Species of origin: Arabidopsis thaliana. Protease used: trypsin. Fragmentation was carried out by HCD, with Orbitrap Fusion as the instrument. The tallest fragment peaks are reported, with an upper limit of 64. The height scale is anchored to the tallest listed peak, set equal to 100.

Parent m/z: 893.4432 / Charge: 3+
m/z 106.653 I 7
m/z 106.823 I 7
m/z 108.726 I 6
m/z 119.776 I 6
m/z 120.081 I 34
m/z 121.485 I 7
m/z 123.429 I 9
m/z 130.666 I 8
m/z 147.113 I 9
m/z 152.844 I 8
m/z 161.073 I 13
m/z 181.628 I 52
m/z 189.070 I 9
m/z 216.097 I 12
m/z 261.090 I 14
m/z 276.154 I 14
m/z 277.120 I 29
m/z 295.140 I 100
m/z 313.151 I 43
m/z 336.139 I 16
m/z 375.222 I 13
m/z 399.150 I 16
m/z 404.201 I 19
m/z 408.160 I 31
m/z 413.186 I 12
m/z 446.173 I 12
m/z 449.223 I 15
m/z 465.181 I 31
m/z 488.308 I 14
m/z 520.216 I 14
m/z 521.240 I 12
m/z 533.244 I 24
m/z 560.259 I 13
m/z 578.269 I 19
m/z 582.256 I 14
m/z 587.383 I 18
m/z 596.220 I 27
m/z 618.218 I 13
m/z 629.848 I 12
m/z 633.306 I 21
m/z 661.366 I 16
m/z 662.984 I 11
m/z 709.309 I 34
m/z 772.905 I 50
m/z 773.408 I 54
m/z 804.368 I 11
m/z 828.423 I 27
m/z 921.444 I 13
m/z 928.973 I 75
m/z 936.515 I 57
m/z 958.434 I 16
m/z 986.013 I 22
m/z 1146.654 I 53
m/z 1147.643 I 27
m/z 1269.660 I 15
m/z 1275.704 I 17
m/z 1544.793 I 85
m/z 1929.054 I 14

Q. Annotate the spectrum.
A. 120.08 -> imm(F) | 147.11 -> y1 | 161.07 -> a2 | 189.07 -> b2 | 216.10 -> internal-SQ | 261.09 -> internal-EM | 276.15 -> y2 | 277.12 -> internal-FE | 295.14 -> internal-PSQ-H2O | 313.15 -> internal-PSQ | 336.14 -> b3 | 375.22 -> y3 | 399.15 -> internal-PGDE | 408.16 -> internal-MFE | 465.18 -> b4 | 488.31 -> y4 | 521.24 -> internal-FEML | 582.26 -> internal-PSQPGD | 587.38 -> y5 | 596.22 -> b5 | 629.85 -> y11-NH3^2 | 661.37 -> internal-PHDVLV | 709.31 -> b6 | 772.91 -> y14^2 | 773.41 -> y14^2 M+1 | 804.37 -> b7-H2O | 828.42 -> y15-NH3^2 | 928.97 -> y17^2 | 936.52 -> y8 | 1146.65 -> y10 | 1275.70 -> y11 | 1544.79 -> y14

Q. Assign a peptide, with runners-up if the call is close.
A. GMFEMLIPSQPGDEPLPHDVLVEK
Est. probability: 99%

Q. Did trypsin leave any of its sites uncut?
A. Missed sites: 0.